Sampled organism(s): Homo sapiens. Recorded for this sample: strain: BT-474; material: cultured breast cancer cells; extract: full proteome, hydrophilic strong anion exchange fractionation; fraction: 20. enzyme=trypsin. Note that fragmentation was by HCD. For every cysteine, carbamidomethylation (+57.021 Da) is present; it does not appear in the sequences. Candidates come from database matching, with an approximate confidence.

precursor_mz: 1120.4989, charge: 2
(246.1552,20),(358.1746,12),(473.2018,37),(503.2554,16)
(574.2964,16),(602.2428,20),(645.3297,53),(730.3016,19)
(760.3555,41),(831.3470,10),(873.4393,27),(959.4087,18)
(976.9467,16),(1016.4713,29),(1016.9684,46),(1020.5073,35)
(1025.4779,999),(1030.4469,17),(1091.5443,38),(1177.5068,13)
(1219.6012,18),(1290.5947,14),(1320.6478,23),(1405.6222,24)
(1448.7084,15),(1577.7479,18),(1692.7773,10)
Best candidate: (carb)-M(ox)PPYDEQTQAFIDAAQEAR - 0.99
Modifications: carbamylation on the N-terminus and oxidation on M1
Molecular formula: C95H142N26O35S
Monoisotopic mass: 2238.9852 Da
Explained intensity: 94%
Protein: Glucosidase 2 subunit beta (PRKCSH, P14314)
Residues: 356-374
Neutral mass: 2238.983 Da
Order taken from the database: P3-Y4, Q16-E17, A18-R19
Identified fragments: 246.1552 y2+ +AR, 503.2554 y4+ +QE, 574.2964 y5+ +A, 645.3297 y6+ +A, 760.3555 y7+ +D, 873.4393 y8+ +I, 1020.5073 y9+ +F, 1091.5443 y10+ +A, 1219.6012 y11+ +Q, 1320.6478 y12+ +T, 1448.7084 y13+ +Q, 1577.7479 y14+ +E, 1692.7773 y15+ +D, 976.9467 y17++ +PY, 1025.4779 y18++ +P, 358.1746 y3-NH3+, 1016.4713 y18-H2O++, 1016.9684 y18-NH3++, 473.2018 internal PPYD, 602.2428 internal PPYDE, 730.3016 internal PPYDEQ